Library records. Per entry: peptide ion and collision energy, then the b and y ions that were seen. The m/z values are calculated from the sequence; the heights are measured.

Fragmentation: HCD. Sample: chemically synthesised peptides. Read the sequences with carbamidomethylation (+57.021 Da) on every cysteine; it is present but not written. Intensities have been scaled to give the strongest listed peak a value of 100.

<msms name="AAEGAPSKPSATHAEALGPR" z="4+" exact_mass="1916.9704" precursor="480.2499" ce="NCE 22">
<mz_array>143.0815 272.1241 329.1456 329.1932 400.1827 402.8790 425.7301 474.5880 506.9390 513.3143 530.6180 549.6251 555.2885 592.6393 603.8149 616.3184 642.3569 713.3940 759.9048</mz_array>
<intensity_array>20 3 1 2 1 3 2 6 24 1 2 30 2 100 8 24 1 1 4</intensity_array>
<ion>"b2" "b3" "b4" "y3" "b5" "y12+++" "y8++" "y14+++" "y15+++" "y5" "y16+++" "y17+++" "y11++" "y18+++" "y12++" "y19+++" "y6" "y7" "y15++"</ion>
</msms>

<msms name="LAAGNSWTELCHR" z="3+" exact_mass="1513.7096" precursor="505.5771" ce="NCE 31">
<mz_array>175.1190 185.1284 256.1656 312.1779 313.1870 408.1951 472.2085 501.2347 544.7507 585.2926 601.7722 630.2830 665.8015 701.3201 714.3351 815.3829 1001.4622 1088.4941</mz_array>
<intensity_array>34 91 7 19 9 6 40 12 29 39 15 40 100 61 51 87 26 17</intensity_array>
<ion>"y1" "b2" "b3" "y2" "b4" "y6++" "y3" "y7++" "y8++" "y4" "y9++" "y10++" "y11++" "y12++" "y5" "y6" "y7" "y8"</ion>
</msms>

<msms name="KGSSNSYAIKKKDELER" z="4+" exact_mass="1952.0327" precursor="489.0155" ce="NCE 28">
<mz_array>137.0815 175.1190 186.1237 237.6190 273.1557 281.1350 304.1616 349.2049 360.1878 362.6667 386.8995 395.2087 398.1852 410.5786 417.2456 431.5822 459.2562 464.9330 469.9245 474.2307 493.9437 512.9387 523.3036 531.9580 546.2882 550.6334 560.9687 561.2627 579.8457 582.8222 589.9794 593.6476 608.9865 615.3643 646.8697 661.3151 696.8959 724.3260 740.4119 789.4101 795.3632 797.4334 840.9494 908.4472 917.5051 1045.6000</mz_array>
<intensity_array>5 9 2 2 1 4 5 2 3 2 11 4 2 18 10 7 16 16 12 13 14 4 42 4 16 2 7 41 44 4 13 3 52 100 1 11 24 8 10 9 6 3 4 1 7 2</intensity_array>
<ion>"b3++" "y1" "b2" "b5++" "b3" "b6++" "y2" "y8+++" "b4" "b7++" "y9+++" "y6++" "b8++" "y10+++" "y3" "b12+++" "y7++" "y11+++" "b13+++" "b5" "y12+++" "b14+++" "y8++" "y13+++" "y4" "b15+++" "y14+++" "b6" "y9++" "b11++" "y15+++" "b16+++" "y16+++" "y10++" "b12++" "y5" "y11++" "b7" "y12++" "y6" "b8" "y13++" "y14++" "b9" "y7" "y8"</ion>
</msms>

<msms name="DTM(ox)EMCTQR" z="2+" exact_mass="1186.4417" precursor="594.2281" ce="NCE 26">
<mz_array>175.1190 217.0819 303.1775 364.1173 404.2252 486.1908 493.1599 536.7147 564.2559 624.2004 695.2963 784.2310 824.3389 971.3743</mz_array>
<intensity_array>22 23 16 18 39 95 32 25 97 15 91 3 100 40</intensity_array>
<ion>"y1" "b2" "y2" "b3" "y3" "y7++" "b4" "y8++" "y4" "b5" "y5" "b6" "y6" "y7"</ion>
</msms>

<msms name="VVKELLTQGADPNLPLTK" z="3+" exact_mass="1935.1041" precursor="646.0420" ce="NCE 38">
<mz_array>147.1128 199.1441 229.6523 248.1605 327.2391 361.2445 391.7422 456.2816 458.2973 569.3657 571.3813 682.4498 685.4243 782.4771 869.4909 897.5040 968.5411 1025.5626 1154.6416</mz_array>
<intensity_array>12 10 1 32 3 7 18 11 100 10 16 8 13 55 2 8 3 9 1</intensity_array>
<ion>"y1" "b2" "y4++" "y2" "b3" "y3" "y7++" "b4" "y4" "b5" "y5" "b6" "y6" "y7" "y16++" "y8" "y9" "y10" "b11"</ion>
</msms>

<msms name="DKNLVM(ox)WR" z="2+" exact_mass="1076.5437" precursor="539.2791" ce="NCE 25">
<mz_array>175.1190 244.1292 358.1721 359.1836 361.1983 417.7182 471.2562 481.7657 508.2337 570.3246 607.3021 717.3600 720.3862 834.4291 903.4393</mz_array>
<intensity_array>8 55 23 2 10 1 20 56 35 10 64 3 43 100 2</intensity_array>
<ion>"y1" "b2" "b3" "b6++" "y2" "y6++" "b4" "y7++" "y3" "b5" "y4" "b6" "y5" "y6" "b7"</ion>
</msms>

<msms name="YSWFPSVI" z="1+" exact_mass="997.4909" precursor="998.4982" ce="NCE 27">
<mz_array>231.1703 251.1026 318.2024 415.2551 437.1819 562.3235 584.2504 867.4036</mz_array>
<intensity_array>9 2 5 100 25 19 8 4</intensity_array>
<ion>"y2" "b2" "y3" "y4" "b3" "y5" "b4" "b7"</ion>
</msms>